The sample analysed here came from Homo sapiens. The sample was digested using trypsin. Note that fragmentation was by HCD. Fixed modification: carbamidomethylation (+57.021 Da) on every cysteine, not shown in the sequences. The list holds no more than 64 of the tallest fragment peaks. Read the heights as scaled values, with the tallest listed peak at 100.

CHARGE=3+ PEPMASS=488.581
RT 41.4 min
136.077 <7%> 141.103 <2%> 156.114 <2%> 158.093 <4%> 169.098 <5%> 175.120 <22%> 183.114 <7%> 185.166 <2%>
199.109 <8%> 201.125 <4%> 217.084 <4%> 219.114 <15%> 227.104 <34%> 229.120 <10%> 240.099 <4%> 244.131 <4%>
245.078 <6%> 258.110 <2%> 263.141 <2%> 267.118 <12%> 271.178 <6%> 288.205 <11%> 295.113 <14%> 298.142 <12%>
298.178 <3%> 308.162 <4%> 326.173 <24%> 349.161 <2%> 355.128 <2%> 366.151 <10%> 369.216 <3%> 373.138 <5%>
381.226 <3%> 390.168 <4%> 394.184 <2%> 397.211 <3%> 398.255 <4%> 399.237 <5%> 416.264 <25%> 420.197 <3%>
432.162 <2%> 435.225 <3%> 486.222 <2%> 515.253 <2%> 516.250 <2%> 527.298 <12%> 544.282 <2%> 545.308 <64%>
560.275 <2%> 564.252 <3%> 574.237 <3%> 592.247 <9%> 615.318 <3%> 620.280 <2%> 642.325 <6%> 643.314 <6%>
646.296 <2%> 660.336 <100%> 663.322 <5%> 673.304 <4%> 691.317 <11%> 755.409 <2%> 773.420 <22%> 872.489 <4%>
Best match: YMAPEVLDEQIR, probability 0.99
Modified residues: none
Molecular formula: C64H102N16O21S
Matched intensity: 87%
Protein match: Activin receptor type-1-like (ACVRL1, P37023)
Residues: 375-386
Precursor neutral mass: 1462.721 Da
Stretches of unproven order: Y1-M2, P4-E5
Ions assigned: 660.336: y5, 545.308: y4, 227.104: int. PE, 416.264: y3, 326.173: int. PEV, 175.120: y1, 773.420: y6, 295.113: b2, 298.142: int. APE, 527.298: y4-H2O, 267.118: a2, 288.205: y2, 691.317: b6, 366.151: b3, 229.120: int. EV, 592.247: b5, 199.109: int. PE-CO, 136.077: imm(Y), 642.325: y5-H2O, 271.178: y2-NH3, 643.314: y5-NH3, 245.078: int. DE, 399.237: y3-NH3, 663.322: a6, 373.138: int. DEQ, 169.098: int. AP, 217.084: int. DE-CO, 872.489: y7, 201.125: int. EV-CO, 308.162: int. PEV-H2O, 158.093: y1-NH3, 398.255: y3-H2O, 673.304: b6-H2O, 240.099: int. EQ-H2O, 564.252: a5, 574.237: b5-H2O, 397.211: int. APEV, 755.409: y6-H2O, 486.222: int. LDEQ, 141.103: int. AP-CO, 355.128: int. DEQ-H2O, 258.110: int. EQ